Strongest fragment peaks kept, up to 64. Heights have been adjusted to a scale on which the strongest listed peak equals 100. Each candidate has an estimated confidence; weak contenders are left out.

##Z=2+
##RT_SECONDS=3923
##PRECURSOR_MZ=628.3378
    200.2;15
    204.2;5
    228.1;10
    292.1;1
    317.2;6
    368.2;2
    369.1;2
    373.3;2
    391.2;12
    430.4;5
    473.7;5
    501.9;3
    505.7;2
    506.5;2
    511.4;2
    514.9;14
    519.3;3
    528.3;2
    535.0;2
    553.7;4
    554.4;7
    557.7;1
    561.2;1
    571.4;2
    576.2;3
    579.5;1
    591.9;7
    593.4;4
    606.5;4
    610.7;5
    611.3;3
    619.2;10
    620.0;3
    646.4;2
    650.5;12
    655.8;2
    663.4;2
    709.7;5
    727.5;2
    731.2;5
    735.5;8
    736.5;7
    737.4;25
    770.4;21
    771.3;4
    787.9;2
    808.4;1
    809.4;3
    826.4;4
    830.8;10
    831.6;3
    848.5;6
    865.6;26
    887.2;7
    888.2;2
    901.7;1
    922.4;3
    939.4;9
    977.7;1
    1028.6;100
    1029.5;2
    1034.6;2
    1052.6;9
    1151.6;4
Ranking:
* NIYQSGYILGK - 99%
Chemical formula: C58H90N14O17
Calculated monoisotopic mass: 1254.6608 Da
Error: +0.2 ppm
Intensity explained: 66%
Cleavages seen: 9 of 10
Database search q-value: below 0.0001
From protein: Sucrose-6-phosphate hydrolase (scrB, A0A0H3K9M9)
Fragment annotation: 204.2 [y2] | 317.2 [y3] | 430.4 [y4] | 593.4 [y5] | 650.5 [y6] | 737.4 [y7] | 865.6 [y8] | 1028.6 [y9] | 514.9 [y9(2+)] | 571.4 [y10(2+)] | 228.1 [b2] | 391.2 [b3] | 519.3 [b4] | 826.4 [b7] | 939.4 [b8] | 1052.6 [b9] | 848.5 [y8-NH3] | 646.4 [b6-NH3] | 808.4 [b7-H2O] | 809.4 [b7-NH3] | 922.4 [b8-NH3] | 200.2 [a2] | 619.2 [precursor-H2O(2+)] | 1029.5 [y9+i]

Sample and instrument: Species sampled: Staphylococcus aureus subsp. aureus str. Newman. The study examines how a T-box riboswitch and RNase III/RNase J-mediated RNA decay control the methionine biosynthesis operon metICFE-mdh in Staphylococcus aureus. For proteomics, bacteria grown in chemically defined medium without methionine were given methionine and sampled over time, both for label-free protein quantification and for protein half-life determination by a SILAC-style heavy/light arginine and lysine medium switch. The peptides come from proteins digested with trypsin. How were the ions fragmented? By CID. Fragment masses are of low resolution, good to about 0.5 m/z.